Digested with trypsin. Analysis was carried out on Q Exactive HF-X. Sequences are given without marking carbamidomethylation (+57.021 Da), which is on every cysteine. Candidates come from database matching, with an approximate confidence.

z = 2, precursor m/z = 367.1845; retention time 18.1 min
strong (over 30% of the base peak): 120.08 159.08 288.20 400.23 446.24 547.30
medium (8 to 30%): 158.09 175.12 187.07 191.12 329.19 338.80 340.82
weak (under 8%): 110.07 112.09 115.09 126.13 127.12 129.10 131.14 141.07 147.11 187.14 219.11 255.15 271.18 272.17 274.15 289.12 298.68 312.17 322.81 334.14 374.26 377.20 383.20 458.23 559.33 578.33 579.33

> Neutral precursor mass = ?
In daltons, 732.354, from (m/z − 1.00728) × 2.

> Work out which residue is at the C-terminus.
Arginine, i.e. R.

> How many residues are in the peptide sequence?
A total of 7 residues.

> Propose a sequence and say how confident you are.
DAFAGPR
Est. probability: 99%

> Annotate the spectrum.
120.08 -> immonium F, 400.23 -> y4, 547.30 -> y5, 159.08 -> a2, 329.19 -> y3, 175.12 -> y1, 187.07 -> b2, 191.12 -> AF-CO internal, 158.09 -> y1-NH3, 112.09 -> immonium R-NH3, 219.11 -> AF internal, 312.17 -> y3-NH3, 334.14 -> b3, 274.15 -> y5++, 383.20 -> y4-NH3, 272.17 -> y2, 255.15 -> y2-NH3

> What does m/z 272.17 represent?
m/z 272.17, ion y2, the last 2 residues (PR), charge 1+.